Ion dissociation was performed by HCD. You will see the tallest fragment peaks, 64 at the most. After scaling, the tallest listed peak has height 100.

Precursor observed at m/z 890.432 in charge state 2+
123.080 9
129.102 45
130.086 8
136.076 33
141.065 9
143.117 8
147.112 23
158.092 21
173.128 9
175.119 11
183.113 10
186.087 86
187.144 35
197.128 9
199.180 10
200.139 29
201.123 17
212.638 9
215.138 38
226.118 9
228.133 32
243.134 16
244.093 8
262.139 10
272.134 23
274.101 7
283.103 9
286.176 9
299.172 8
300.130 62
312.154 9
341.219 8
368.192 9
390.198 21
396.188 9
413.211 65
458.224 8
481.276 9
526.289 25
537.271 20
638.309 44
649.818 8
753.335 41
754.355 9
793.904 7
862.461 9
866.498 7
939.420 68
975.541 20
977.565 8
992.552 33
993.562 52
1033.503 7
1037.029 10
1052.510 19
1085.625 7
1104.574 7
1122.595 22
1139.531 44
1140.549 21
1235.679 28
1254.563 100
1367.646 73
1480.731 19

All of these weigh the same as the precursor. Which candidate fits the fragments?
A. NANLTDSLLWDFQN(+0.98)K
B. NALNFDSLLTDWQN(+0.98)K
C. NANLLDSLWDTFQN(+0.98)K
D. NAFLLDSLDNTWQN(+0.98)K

NANLLDSLWDTFQN(+0.98)K, listed as C. Matches among the b and y ions: 9 for A, 7 for B, 15 for C and 4 for D.

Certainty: probable, 95%
Fragment annotation: 147.11 y1, 262.14 y2, 390.20 y3, 537.27 y4, 638.31 y5, 753.34 y6, 939.42 y7, 1052.51 y8, 1139.53 y9, 1254.56 y10, 1367.65 y11, 1480.73 y12, 186.09 b2, 300.13 b3, 413.21 b4, 129.10 y1-H2O, 130.09 y1-NH3, 283.10 b3-NH3, 396.19 b4-NH3, 158.09 a2, 272.13 a3, 173.13 int SL-CO, 183.11 int SL-H2O, 200.14 int NL-CO, 201.12 int SL, 228.13 int NL, 244.09 int QN(+0.98), 299.17 int ANL, 341.22 int NLL